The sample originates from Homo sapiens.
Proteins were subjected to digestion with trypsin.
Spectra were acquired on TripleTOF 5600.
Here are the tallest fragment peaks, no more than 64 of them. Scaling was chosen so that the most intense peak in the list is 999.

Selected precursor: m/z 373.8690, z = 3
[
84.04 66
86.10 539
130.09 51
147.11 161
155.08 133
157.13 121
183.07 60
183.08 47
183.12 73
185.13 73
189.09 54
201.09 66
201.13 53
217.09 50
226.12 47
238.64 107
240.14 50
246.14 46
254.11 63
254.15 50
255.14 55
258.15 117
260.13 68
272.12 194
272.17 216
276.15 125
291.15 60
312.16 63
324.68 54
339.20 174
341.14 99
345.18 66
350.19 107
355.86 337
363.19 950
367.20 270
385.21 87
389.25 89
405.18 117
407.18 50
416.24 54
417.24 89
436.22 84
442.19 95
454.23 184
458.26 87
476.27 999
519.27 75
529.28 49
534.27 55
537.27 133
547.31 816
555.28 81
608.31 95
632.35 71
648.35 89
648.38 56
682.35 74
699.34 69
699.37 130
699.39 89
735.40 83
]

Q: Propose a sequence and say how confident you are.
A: EAALSTALSEK
Confidence in the match: confident, 99%

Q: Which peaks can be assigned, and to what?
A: {"imm E-H2O": 84.04, "imm L/I": 86.10, "y1-NH3": 130.09, "y1": 147.11, "b2-H2O": 183.08, "internal-LS-H2O": 183.12, "internal-AL": 185.13, "b2": 201.09, "internal-LS": 201.13, "internal-SE": 217.09, "y4^2": 238.64, "b3-H2O": 254.11, "y2-H2O": 258.15, "b3": 272.12, "y2": 276.15, "y6^2": 324.68, "y3-H2O": 345.18, "y3": 363.19, "b4-H2O": 367.20, "b4": 385.21, "y8-NH3^2": 416.24, "b5-H2O": 454.23, "y4-H2O": 458.26, "y4": 476.27, "y5": 547.31, "b6-H2O": 555.28, "y6": 648.35, "y7": 735.40}